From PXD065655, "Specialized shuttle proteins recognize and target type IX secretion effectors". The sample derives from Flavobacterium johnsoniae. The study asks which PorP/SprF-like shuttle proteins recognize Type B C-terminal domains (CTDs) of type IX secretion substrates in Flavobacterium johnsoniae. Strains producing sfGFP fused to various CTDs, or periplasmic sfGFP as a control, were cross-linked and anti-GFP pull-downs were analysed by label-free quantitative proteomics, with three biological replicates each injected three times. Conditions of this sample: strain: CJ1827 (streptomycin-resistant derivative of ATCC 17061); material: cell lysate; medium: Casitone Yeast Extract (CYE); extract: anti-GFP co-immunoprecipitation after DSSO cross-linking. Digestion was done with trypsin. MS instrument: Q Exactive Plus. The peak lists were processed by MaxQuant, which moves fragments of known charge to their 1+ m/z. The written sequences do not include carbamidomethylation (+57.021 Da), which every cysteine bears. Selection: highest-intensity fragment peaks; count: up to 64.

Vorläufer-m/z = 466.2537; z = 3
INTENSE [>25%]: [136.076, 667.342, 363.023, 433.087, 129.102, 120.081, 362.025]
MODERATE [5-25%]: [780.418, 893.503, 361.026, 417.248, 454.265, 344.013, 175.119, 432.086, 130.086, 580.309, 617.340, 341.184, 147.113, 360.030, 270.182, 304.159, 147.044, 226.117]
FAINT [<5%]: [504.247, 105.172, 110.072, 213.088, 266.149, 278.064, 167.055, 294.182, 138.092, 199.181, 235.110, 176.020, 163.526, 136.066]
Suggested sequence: YPDKLISYIER (0.99)
PTMs: none
Elemental formula: C65H101N15O19
Precursor error: -0.4 ppm
Intensity explained: 50%
From protein: Peptidoglycan hydrolase (SAMN05444388_11381, A0A1M5UBY8)
Taxon: Flavobacterium johnsoniae
Observed mass: 1395.739 Da
Residues whose order the peaks leave open: Y1-K4
Annotated peaks:
m/z 136.076: Imm-Y
m/z 175.119: y(1)
m/z 213.088: PD internal
m/z 304.159: y(2)
m/z 341.184: PDK internal
m/z 417.248: y(3)
m/z 454.265: PDKL internal
m/z 504.247: b(4)
m/z 580.309: y(4)
m/z 617.340: b(5)
m/z 667.342: y(5)
m/z 780.418: y(6)
m/z 893.503: y(7)